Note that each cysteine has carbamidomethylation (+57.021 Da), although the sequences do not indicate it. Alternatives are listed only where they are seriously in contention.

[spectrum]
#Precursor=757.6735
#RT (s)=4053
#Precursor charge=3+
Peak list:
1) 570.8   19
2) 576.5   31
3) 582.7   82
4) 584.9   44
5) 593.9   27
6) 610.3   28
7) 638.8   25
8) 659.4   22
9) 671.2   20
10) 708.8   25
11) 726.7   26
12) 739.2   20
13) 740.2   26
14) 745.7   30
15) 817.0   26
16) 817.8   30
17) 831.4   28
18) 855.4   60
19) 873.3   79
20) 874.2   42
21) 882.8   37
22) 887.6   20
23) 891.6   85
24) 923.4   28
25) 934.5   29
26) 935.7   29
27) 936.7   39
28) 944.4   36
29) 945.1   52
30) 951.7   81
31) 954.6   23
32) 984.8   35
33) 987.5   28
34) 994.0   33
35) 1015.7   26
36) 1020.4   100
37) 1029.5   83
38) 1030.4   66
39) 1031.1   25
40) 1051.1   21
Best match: TTTWPDADVQAMVNMYQDGK
How sure: high, 90%
Runners-up: none
Elemental formula: C97H147N25O34S2 | Precursor error: +0.1 ppm | Intensity explained: 26% | Bonds covered: 7 of 19 | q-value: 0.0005 | Protein match: J domain-containing protein (Tb11.01.5190, Q382H7) | Observed mass: 2269.999 Da
Interpreted peaks:
- y16(2+), 891.6
- y7, 855.4
- b11-H2O(2+), 584.9
- y17(2+), 984.8
- y5, 610.3
- b15(2+), 831.4
- b9, 987.5
- b11(2+), 593.9
- b13(2+), 708.8
- y8, 954.6
- b12(2+), 659.4

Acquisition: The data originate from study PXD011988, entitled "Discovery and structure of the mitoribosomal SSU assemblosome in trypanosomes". Species sampled: Trypanosoma brucei brucei TREU927. Affinity-purified small subunit assembly intermediate of the Trypanosoma brucei mitochondrial ribosome was analysed by LC-MS/MS to inventory mitoribosomal proteins and maturation factors. The inventory supported a cryo-EM structure. No comparison groups are designed. Experimental condition: strain: TREU927; material: affinity-purified mitoribosomal small subunit assembly intermediate. The proteins underwent trypsin digestion. The experiment used LTQ Orbitrap Elite as its mass spectrometer. Fragments were measured at unit resolution, so match them within 0.5 m/z.